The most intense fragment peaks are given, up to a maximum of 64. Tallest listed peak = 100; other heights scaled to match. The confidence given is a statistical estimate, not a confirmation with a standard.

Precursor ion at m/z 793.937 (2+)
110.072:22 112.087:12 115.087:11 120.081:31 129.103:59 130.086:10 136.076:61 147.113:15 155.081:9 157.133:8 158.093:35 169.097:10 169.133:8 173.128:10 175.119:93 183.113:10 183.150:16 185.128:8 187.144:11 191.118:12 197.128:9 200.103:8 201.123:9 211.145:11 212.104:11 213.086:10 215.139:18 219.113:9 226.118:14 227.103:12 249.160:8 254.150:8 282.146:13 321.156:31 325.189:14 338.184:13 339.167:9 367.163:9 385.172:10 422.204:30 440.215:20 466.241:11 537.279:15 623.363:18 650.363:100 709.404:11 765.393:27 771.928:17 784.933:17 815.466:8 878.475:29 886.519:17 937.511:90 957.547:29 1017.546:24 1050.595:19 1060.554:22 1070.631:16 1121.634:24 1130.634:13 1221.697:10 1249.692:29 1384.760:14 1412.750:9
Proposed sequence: [-17.0265]-QVAGTLRLDLAQYR (99%)
PTMs: cyclisation to pyroglutamate on the N-terminus
Monoisotopic mass: 1585.8576 Da
Explained intensity: 64%
Species: Nitrospira moscoviensis
Precursor neutral mass: 1585.859 Da
Order not shown by the fragments: Q1-A3, L6-R7
Matched peaks:
110.072 22 unassigned
112.087 12 R-NH3 immonium
115.087 11 unassigned
120.081 31 unassigned
129.103 59 unassigned
130.086 10 unassigned
136.076 61 Y immonium
147.113 15 unassigned
155.081 9 unassigned
157.133 8 int(LA-CO)
158.093 35 y1-NH3
169.097 10 unassigned
169.133 8 unassigned
173.128 10 unassigned
175.119 93 y1
183.113 10 a2
183.150 16 unassigned
185.128 8 int(LA)
187.144 11 int(TL-CO)
191.118 12 unassigned
197.128 9 int(TL-H2O)
200.103 8 int(AQ)
201.123 9 unassigned
211.145 11 unassigned
212.104 11 unassigned
213.086 10 unassigned
215.139 18 int(TL)
219.113 9 unassigned
226.118 14 unassigned
227.103 12 unassigned
249.160 8 unassigned
254.150 8 a3
282.146 13 b3
321.156 31 b4-H2O
325.189 14 unassigned
338.184 13 y2
339.167 9 b4
367.163 9 unassigned
385.172 10 unassigned
422.204 30 b5-H2O
440.215 20 b5
466.241 11 y3
537.279 15 y4
623.363 18 unassigned
650.363 100 y5
709.404 11 b7
765.393 27 y6
771.928 17 unassigned
784.933 17 p-H2O++
815.466 8 unassigned
878.475 29 y7
886.519 17 unassigned
937.511 90 b9
957.547 29 unassigned
1017.546 24 y8-NH3
1050.595 19 b10
1060.554 22 unassigned
1070.631 16 unassigned
1121.634 24 b11
1130.634 13 y9-NH3
1221.697 10 a12
1249.692 29 b12
1384.760 14 a13
1412.750 9 b13

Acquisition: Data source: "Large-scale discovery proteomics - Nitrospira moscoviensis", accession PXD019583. The sample under study is from Nitrospira moscoviensis. Sample conditions: strain: M-1; genome: NZ_CP011801.1; material: cells; medium: NOB mineral salts medium with nitrite; setting: membrane bioreactor, steady state; extract: membrane protein fraction (DDM solubilised). Protease: trypsin. Data were collected on Q Exactive.